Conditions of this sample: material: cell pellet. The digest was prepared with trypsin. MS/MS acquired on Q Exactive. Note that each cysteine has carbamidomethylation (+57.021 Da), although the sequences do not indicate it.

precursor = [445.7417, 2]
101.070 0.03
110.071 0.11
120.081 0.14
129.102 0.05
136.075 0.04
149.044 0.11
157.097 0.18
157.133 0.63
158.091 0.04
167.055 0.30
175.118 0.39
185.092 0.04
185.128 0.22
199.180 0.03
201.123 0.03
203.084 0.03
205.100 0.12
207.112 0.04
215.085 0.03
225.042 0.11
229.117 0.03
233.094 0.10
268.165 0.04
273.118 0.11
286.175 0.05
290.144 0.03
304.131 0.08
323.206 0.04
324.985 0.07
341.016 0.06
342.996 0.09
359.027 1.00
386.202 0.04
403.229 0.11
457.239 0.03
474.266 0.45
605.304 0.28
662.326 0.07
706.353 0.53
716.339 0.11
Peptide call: ALTMALDR
Estimated confidence: near certain
Calculated mass: 889.4691 Da; Mass error: -0.3 ppm; Share of listed intensity explained: 57%; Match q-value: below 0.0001; Observed mass: 889.469 Da
Fragment matches: a2 at 157.133 | y6 at 706.353 | y4 at 474.266 | y1 at 175.118 | y5 at 605.304 | b2 at 185.128 | TM-CO internal at 205.100 | y3 at 403.229 | y2-NH3 at 273.118 | TM internal at 233.094 | TMA internal at 304.131 | b3 at 286.175 | y3-NH3 at 386.202 | b3-H2O at 268.165 | y1-NH3 at 158.091 | TM-H2O internal at 215.085 | y2 at 290.144 | LD-CO internal at 201.123 | y4-NH3 at 457.239 | MA internal at 203.084 | LD internal at 229.117